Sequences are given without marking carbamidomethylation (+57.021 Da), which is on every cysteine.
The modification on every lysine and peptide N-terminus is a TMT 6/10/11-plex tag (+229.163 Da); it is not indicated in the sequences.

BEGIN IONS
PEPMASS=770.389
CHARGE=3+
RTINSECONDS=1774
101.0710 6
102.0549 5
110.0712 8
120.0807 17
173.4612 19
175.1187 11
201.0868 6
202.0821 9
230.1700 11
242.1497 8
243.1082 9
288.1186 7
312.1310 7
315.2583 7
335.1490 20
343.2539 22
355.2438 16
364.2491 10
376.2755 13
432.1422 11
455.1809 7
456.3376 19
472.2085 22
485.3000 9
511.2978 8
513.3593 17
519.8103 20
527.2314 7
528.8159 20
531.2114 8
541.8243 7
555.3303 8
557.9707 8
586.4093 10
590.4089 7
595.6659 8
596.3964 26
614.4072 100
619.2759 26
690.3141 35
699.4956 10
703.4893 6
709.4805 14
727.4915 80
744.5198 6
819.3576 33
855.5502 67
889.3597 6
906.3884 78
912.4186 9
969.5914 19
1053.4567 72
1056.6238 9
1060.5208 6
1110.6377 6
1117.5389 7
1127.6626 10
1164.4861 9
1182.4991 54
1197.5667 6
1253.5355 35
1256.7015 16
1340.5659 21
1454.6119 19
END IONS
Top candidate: IIGTLQNSAEFSEAFHCR
Certainty: 99%
Next best: none
Mods: only the fixed ones | Calculated monoisotopic mass: 2308.1473 Da | Share of listed intensity explained: 82% | Cleavages seen: 17 of 17 | Organism: Homo sapiens | Neutral mass: 2308.145 Da | Order not shown by the fragments: none
Peak identities:
ion	m/z
Imm-Q	101.0710
Imm-E	102.0549
Imm-H	110.0712
Imm-F	120.0807
y1	175.1187
int AE	201.0868
int NS	202.0821
whole tag	230.1700
int LQ	242.1497
int QN	243.1082
int SAE	288.1186
a1	315.2583
y2	335.1490
b1	343.2539
y3-NH3	455.1809
b2	456.3376
y3	472.2085
b3	513.3593
y8++	527.2314
a4	586.4093
b4-H2O	596.3964
b4	614.4072
y4	619.2759
y5	690.3141
a5	699.4956
b5-H2O	709.4805
b5	727.4915
y6	819.3576
b6	855.5502
y7-NH3	889.3597
y7	906.3884
b7	969.5914
y8	1053.4567
b8	1056.6238
b9-NH3	1110.6377
b9	1127.6626
y9-H2O	1164.4861
y9	1182.4991
y10	1253.5355
b10	1256.7015
y11	1340.5659
y12	1454.6119

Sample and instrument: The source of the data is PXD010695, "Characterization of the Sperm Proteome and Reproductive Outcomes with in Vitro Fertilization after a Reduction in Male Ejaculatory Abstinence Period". This sample is of Homo sapiens origin. enzyme=trypsin. MS instrument: Orbitrap Fusion | fragmentation: HCD.